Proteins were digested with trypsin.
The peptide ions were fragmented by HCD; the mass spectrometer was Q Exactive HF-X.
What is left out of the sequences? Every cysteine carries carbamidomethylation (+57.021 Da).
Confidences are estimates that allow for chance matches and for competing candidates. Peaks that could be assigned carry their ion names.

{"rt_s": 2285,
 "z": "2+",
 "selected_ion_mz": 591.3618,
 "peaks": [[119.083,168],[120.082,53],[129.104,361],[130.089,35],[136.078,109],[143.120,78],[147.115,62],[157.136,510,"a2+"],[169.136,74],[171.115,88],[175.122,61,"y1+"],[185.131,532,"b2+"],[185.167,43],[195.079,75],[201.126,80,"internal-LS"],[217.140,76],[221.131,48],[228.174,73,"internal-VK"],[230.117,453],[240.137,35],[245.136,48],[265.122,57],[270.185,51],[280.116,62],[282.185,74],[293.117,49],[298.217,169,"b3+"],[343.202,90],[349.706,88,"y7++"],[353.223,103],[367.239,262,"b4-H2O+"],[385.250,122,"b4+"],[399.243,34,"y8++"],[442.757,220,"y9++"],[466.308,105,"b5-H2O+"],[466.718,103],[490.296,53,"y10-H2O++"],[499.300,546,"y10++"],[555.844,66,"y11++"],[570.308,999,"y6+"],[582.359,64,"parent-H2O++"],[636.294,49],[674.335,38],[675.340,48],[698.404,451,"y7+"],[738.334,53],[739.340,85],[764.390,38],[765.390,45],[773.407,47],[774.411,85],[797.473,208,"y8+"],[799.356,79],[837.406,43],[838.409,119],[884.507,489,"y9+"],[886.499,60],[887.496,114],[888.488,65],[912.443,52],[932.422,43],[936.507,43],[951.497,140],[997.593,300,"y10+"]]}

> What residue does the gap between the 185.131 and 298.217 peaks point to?
The spacing comes out at 113.086. That corresponds to leucine or isoleucine (L/I), residue mass 113.084.

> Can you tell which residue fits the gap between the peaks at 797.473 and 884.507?
A difference of 87.034 is observed; it matches serine (S), residue mass 87.032.

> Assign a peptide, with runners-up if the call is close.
{"AILSVKPGSGPR": "99%"}

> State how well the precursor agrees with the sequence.
A theoretical m/z of 591.3537 puts the error at +13.7 ppm.